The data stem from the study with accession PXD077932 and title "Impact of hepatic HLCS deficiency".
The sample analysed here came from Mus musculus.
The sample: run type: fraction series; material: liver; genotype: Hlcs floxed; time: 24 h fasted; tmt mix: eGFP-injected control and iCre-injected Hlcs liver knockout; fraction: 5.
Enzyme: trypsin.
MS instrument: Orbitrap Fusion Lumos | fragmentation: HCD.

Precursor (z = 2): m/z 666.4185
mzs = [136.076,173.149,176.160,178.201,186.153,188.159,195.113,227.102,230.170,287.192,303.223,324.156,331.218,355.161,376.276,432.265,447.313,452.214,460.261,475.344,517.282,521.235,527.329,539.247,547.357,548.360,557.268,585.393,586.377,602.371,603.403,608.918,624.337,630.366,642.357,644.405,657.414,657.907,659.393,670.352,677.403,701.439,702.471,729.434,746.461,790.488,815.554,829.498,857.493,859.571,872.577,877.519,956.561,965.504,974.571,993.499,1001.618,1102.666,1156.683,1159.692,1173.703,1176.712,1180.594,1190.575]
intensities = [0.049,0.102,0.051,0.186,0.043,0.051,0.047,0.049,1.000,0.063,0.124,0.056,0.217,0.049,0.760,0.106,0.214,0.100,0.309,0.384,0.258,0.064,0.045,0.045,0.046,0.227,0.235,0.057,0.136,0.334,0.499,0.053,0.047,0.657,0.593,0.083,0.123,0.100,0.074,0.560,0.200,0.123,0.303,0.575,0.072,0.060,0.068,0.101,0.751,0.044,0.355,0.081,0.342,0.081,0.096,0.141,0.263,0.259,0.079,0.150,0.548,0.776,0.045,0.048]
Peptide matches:
#1 [+229.1629]-TEGLVQVK[+229.1629] - secure, 99%
Modifications: a TMT 6/10/11-plex tag on the N-terminus and a TMT 6/10/11-plex tag on K8; Formula: C54[13C]8H108N12[15N]2O17; Matched intensity: 58%; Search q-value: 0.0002; Protein match: Complement factor I (Cfi, Q61129); Protein's organism: Mus musculus; Measured neutral mass: 1330.822 Da; Residues the ladder does not order: none
Marked peaks: 230.170: intact tag | 303.223: a1 | 331.218: b1 | 376.276: y1 | 432.265: a2 | 460.261: b2 | 475.344: y2 | 517.282: b3 | 585.393: y3-H2O | 586.377: y3-NH3 | 602.371: a4 | 603.403: y3 | 630.366: b4 | 657.414: precursor-H2O 2+ | 657.907: precursor-NH3 2+ | 701.439: a5 | 702.471: y4 | 729.434: b5 | 815.554: y5 | 829.498: a6 | 857.493: b6 | 872.577: y6 | 956.561: b7 | 1001.618: y7